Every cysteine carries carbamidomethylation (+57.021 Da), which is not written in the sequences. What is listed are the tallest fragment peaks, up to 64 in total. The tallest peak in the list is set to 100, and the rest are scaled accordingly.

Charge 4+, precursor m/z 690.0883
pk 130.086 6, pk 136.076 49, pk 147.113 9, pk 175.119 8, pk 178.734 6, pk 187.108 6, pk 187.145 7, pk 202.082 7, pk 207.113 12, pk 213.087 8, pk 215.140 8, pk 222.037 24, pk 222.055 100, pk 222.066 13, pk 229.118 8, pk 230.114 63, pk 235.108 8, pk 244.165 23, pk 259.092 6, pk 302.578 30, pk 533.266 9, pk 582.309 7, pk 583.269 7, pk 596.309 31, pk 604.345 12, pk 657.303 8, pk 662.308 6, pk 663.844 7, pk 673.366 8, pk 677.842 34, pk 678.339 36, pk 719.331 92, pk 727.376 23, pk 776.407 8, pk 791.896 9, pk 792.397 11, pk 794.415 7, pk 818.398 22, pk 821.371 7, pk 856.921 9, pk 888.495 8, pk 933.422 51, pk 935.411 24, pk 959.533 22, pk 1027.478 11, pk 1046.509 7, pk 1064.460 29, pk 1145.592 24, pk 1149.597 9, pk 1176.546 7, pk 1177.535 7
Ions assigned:
m/z 719.331: y_6
m/z 933.422: y_8
m/z 136.076: immonium Y
m/z 678.339: b_12^2 isotope
m/z 677.842: b_12^2
m/z 596.309: b_11^2
m/z 727.376: b_13^2
m/z 818.398: y_7
m/z 792.397: b_14^2 isotope
m/z 791.896: b_14^2
m/z 533.266: y_4
m/z 175.119: y_1
m/z 1046.509: y_9
m/z 662.308: y_5
Peptide candidates:
#1 KAQKHPDADSLYVEEIDVGEEQTR (probable)
PTMs: none; Precursor error: -0.4 ppm; Cleavages seen: 11 of 23; Protein: methionine--tRNA ligase (KK1_021634, A0A151TLV7); Taxon: Cajanus cajan; Precursor neutral mass: 2756.324 Da

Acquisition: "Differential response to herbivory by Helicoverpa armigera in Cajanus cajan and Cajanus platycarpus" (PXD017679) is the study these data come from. Organism: Cajanus cajan. The sample: material: leaf. Cleavage enzyme: trypsin. Source instrument: Q Exactive HF.